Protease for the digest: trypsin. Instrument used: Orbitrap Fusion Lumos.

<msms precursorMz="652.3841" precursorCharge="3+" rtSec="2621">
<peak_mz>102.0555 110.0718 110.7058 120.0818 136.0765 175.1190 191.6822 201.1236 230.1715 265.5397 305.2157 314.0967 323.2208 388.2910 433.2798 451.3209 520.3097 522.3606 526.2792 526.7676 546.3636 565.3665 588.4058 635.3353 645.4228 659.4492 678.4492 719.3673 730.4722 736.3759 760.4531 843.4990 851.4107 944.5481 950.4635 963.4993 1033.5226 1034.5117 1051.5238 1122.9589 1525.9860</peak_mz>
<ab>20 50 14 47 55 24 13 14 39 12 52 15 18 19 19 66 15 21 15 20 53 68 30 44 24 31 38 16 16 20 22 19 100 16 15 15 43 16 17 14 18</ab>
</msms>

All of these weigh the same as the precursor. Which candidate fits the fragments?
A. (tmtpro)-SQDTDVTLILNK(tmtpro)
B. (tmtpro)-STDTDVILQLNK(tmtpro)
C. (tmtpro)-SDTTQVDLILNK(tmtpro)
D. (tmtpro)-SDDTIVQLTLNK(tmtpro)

It's A: (tmtpro)-SQDTDVTLILNK(tmtpro). For the b and y ions, the match counts are 8 for A, 3 for B, 4 for C and 3 for D.

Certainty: very high
Assigned peaks:
ion	m/z
tag ion	305.2157
y1+	451.3209
b2+	520.3097
y2+	565.3665
b3+	635.3353
y3+	678.4492
b4+	736.3759
b5+	851.4107
b7-H2O+	1033.5226
b7-NH3+	1034.5117
b7+	1051.5238